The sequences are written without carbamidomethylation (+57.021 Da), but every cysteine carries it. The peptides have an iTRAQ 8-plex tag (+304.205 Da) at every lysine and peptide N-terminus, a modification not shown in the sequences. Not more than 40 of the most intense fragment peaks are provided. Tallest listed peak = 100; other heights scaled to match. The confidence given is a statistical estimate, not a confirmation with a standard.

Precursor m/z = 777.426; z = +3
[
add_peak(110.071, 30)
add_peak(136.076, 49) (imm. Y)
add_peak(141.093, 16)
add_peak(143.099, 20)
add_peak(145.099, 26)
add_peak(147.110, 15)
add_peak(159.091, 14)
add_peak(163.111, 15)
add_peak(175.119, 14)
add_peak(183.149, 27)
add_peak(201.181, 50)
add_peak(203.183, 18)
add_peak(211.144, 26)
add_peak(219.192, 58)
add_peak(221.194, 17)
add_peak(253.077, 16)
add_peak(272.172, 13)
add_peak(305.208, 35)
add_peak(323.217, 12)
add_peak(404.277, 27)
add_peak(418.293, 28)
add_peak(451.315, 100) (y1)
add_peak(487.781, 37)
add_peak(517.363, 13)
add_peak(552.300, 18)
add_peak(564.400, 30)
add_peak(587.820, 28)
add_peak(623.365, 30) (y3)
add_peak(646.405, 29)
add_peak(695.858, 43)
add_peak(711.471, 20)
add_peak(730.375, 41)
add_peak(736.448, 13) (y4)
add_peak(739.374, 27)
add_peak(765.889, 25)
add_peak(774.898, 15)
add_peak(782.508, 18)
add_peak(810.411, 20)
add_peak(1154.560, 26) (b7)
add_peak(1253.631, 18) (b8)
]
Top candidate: YQSQVEDVPIMIGDK
Conf.: 0.90
Modified residues: only the fixed ones
Chemical formula: C89[13C]14H168N24[15N]2O32S
Share of listed intensity explained: 22%
Backbone bonds with an ion: 5 of 14
Neutral mass: 2329.256 Da
Order taken from the database: Y1-D7, P9-M11, G13-D14

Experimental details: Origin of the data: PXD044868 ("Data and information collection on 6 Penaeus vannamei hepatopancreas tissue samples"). The sample was taken from Penaeus vannamei. Recorded for this sample: material: hepatopancreas; treatment: white spot syndrome virus infection; time: 12 h post infection. Protein cleavage by trypsin. The measurements were made on Q Exactive HF.